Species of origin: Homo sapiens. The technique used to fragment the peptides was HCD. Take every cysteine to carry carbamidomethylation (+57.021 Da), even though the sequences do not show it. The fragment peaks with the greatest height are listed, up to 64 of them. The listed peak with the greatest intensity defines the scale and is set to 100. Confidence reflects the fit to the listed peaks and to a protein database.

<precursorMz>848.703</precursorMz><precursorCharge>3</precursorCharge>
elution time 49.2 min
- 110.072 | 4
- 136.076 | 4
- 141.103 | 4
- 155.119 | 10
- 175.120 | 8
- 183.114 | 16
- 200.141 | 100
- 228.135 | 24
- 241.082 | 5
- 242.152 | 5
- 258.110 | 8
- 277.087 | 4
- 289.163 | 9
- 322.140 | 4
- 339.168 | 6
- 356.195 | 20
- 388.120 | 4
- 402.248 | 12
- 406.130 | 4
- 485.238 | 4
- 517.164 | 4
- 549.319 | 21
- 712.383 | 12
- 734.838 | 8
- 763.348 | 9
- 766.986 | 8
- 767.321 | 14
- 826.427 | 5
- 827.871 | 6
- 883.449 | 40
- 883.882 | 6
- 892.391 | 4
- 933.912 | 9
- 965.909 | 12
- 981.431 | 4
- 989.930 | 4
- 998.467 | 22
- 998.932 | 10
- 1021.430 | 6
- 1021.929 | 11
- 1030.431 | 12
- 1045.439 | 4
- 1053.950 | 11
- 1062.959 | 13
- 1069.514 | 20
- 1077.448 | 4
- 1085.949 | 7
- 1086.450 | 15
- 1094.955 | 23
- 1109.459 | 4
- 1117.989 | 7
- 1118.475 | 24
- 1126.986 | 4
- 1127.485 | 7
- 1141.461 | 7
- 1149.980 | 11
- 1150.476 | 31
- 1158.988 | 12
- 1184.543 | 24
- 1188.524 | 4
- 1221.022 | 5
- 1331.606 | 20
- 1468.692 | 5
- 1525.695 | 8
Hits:
1) NLQEEM(+15.99)EEGHFDADGNYFLNR: almost certain
Modified residues: oxidation on M6
Calculated monoisotopic mass: 2543.0659 Da
Explained intensity: 79%
Cleavages seen: 19 of 20
Protein: CD2 antigen cytoplasmic tail-binding protein 2 (CD2BP2, O95400)
Taxon: Homo sapiens
Observed mass: 2543.087 Da
Residues whose order the peaks leave open: N1-L2
Fragment assignments: 110.07 Imm-H; 136.08 Imm-Y; 175.12 y1+; 200.14 a2+; 228.14 b2+; 242.15 int(LQ); 258.11 int(QE); 277.09 int(EM(+15.99)); 289.16 y2+; 339.17 b3-NH3+; 356.20 b3+; 388.12 int(EEM(+15.99)-H2O); 402.25 y3+; 406.13 int(EEM(+15.99)); 485.24 b4+; 549.32 y4+; 712.38 y5+; 734.84 y12++; 763.35 y13++; 826.43 y6+; 827.87 y14++; 883.45 y7+; 883.88 y15-NH3++; 892.39 y15++; 933.91 y16-CH4SO++; 965.91 y16++; 998.47 y8+; 1021.43 y17-H2O++; 1021.93 y17-NH3++; 1030.43 y17++; 1062.96 y18-CH4SO++; 1069.51 y9+; 1085.95 y18-H2O++; 1086.45 y18-NH3++; 1094.96 y18++; 1126.99 y19-CH4SO++; 1127.49 y19-CH4SO++ isotope; 1149.98 y19-H2O++; 1150.48 y19-NH3++; 1158.99 y19++; 1184.54 y10+; 1331.61 y11+; 1525.70 y13+